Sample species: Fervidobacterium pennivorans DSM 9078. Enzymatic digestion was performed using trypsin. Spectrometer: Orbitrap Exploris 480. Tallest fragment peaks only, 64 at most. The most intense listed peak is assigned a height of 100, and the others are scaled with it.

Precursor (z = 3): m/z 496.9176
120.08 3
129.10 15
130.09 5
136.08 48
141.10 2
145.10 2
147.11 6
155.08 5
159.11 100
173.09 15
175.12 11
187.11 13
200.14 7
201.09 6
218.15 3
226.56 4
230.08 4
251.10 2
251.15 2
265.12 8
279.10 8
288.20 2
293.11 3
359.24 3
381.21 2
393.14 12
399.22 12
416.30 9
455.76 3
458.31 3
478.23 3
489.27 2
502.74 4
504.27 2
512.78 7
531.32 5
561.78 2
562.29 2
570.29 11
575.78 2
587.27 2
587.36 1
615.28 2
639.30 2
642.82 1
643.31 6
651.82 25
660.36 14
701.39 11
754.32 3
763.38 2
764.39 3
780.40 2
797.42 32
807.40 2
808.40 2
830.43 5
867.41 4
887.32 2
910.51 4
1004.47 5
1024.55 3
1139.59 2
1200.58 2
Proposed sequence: SVYDNIHEDKLR
Match confidence: 99%
Runners-up: -
Mods: none
Bond coverage: 10 of 11
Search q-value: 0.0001
Measured neutral mass: 1487.731 Da
Stretches of unproven order: S1-V2
Peaks accounted for:
136.08 immonium Y
159.11 a2+
175.12 y1+
187.11 b2+
200.14 y3-NH3++
230.08 DN internal
251.10 YD-CO internal
251.15 IH internal
279.10 YD internal
288.20 y2+
393.14 YDN internal
399.22 y6++
416.30 y3+
455.76 y7++
504.27 y8-NH3++
512.78 y8++
531.32 y4+
561.78 y9-NH3++
562.29 y9-NH3++ isotope
570.29 y9++
642.82 y10-H2O++
643.31 y10-NH3++
651.82 y10++
660.36 y5+
780.40 y6-NH3+
797.42 y6+
910.51 y7+
1024.55 y8+
1139.59 y9+